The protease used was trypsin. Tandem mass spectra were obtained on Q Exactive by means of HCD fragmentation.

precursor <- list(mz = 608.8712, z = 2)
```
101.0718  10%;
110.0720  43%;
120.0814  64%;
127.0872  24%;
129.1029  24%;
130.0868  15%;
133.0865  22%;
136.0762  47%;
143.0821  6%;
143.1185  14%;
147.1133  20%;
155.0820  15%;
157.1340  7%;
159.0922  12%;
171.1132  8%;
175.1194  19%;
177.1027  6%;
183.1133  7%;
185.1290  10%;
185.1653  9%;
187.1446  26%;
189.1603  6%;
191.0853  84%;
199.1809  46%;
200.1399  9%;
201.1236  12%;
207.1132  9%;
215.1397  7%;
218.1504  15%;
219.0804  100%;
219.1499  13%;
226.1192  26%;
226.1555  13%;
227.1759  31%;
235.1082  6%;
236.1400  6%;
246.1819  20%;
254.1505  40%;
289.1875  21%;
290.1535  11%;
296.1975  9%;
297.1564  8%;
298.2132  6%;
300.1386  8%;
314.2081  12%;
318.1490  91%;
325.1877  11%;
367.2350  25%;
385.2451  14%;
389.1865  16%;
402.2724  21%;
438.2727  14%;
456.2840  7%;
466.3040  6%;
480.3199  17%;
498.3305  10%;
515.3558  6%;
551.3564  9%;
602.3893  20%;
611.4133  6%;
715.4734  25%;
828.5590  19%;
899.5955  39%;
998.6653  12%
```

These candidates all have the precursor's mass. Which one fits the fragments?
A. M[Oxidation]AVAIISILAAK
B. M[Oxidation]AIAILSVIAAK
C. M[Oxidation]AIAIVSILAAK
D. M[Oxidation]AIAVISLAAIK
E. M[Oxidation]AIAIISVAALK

Choose A, M[Oxidation]AVAIISILAAK. Number of matched b and y ions: 13 for A, 6 for B, 8 for C, 7 for D and 4 for E.

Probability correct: 99%
Fragment annotation: 147.1133 = y1 | 218.1504 = y2 | 289.1875 = y3 | 402.2724 = y4 | 515.3558 = y5 | 602.3893 = y6 | 715.4734 = y7 | 828.5590 = y8 | 899.5955 = y9 | 998.6653 = y10 | 219.0804 = b2 | 318.1490 = b3 | 389.1865 = b4 | 129.1029 = y1-H2O | 130.0868 = y1-NH3 | 200.1399 = y2-H2O | 201.1236 = y2-NH3 | 385.2451 = y4-NH3 | 498.3305 = y5-NH3 | 155.0820 = b2-CH4SO | 254.1505 = b3-CH4SO | 300.1386 = b3-H2O | 325.1877 = b4-CH4SO | 438.2727 = b5-CH4SO | 551.3564 = b6-CH4SO | 191.0853 = a2 | 290.1535 = a3 | 143.0821 = int. AA | 143.1185 = int. AV-CO | 157.1340 = int. AI-CO | 171.1132 = int. AV | 185.1290 = int. AI | 199.1809 = int. II-CO | 227.1759 = int. II | 296.1975 = int. IIS-H2O | 298.2132 = int. AII | 314.2081 = int. IIS